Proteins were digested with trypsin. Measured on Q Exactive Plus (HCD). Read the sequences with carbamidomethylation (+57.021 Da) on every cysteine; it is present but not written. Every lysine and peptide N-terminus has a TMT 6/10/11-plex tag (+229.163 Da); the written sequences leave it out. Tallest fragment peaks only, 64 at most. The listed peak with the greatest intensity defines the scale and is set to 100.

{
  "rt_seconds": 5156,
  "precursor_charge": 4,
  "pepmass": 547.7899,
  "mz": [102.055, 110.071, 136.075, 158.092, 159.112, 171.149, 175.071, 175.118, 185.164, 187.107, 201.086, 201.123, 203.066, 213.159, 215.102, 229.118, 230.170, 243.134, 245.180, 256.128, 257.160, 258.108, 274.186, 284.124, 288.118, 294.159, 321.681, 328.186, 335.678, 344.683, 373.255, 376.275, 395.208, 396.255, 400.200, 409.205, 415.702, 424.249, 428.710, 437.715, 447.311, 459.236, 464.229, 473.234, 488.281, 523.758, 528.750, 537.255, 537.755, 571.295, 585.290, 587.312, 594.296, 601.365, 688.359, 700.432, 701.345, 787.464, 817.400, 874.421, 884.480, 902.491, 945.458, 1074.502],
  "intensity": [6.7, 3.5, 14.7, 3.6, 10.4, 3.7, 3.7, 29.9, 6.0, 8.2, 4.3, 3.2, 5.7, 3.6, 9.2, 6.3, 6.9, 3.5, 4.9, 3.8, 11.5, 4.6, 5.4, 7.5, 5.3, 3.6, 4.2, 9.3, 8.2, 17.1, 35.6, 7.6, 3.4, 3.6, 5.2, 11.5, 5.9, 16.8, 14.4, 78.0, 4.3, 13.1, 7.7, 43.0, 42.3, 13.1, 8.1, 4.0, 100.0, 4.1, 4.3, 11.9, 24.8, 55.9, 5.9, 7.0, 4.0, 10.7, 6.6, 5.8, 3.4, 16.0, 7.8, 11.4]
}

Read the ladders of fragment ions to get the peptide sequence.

Neutral precursor mass: 2187.130 Da, from m/z 547.7899 at charge 4+.

Stepping through the y ions from the C-terminus, beginning from water plus a proton (19.018):
y1 175.118: +156.100 = R
y2 274.186: +99.068 = V
y3 373.255: +99.069 = V
y4 488.281: +115.026 = D
y5 601.365: +113.084 = L/I
y6 700.432: +99.067 = V
y7 787.464: +87.032 = S
y8 902.491: +115.027 = D
End of the y ladder to MH+: 1285.65 = an unassigned stretch

Starting from a proton (1.007), the b series reads from the N-terminus:
b2 424.249: +423.242 = a gap that could be G + H, after taking off the terminal +229.16
b3 587.312: +163.063 = Y
b4 688.359: +101.047 = T
b5 817.400: +129.041 = E
b6 874.421: +57.021 = G
b7 945.458: +71.037 = A
b8 1074.502: +129.044 = E

Across the two ladders, b 1074.502 to the complement of y 902.491: 212.15 = a gap that could be L/I + V

That gives <423.242>YTEGAE<212.15>DSVLDVVR; these steps do not settle the rest. L is written for L/I.

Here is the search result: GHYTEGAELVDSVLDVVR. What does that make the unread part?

The gap of 423.242 is [TMT6plex]-GH, calculated 423.243.
The gap of 212.15 is LV, calculated 212.152.
Calculated mass 2187.137 Da; observed 2187.130 Da.

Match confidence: confident
Peak labels:
y1	175.118
y2	274.186
y3	373.255
y4	488.281
y5	601.365
y6	700.432
y7	787.464
y8	902.491
b2	424.249
b3	587.312
b3^2	294.159
b4	688.359
b4^2	344.683
b5	817.400
b5^2	409.205
b6	874.421
b6^2	437.715
b7	945.458
b7^2	473.234
b8	1074.502
b8^2	537.755
b9^2	594.296
b11^2	701.345
y1-NH3	158.092
y2-NH3	257.160
y8-H2O	884.480
b4-H2O^2	335.678
b5-H2O^2	400.200
b6-H2O^2	428.710
b7-H2O^2	464.229
b8-H2O^2	528.750
b9-H2O^2	585.290
a2	396.255
int(SV-CO)	159.112
int(DS-CO)	175.071
int(LV-CO)	185.164
int(SV)	187.107
int(AE)	201.086
int(LD-CO)	201.123
int(DS)	203.066
int(LV)	213.159
int(VD)	215.102
int(LD)	229.118
int(EL)	243.134
int(EGA)	258.108
int(TEG)	288.118
int(LVD)	328.186
imm(E)	102.055
imm(H)	110.071
imm(Y)	136.075
whole tag	230.170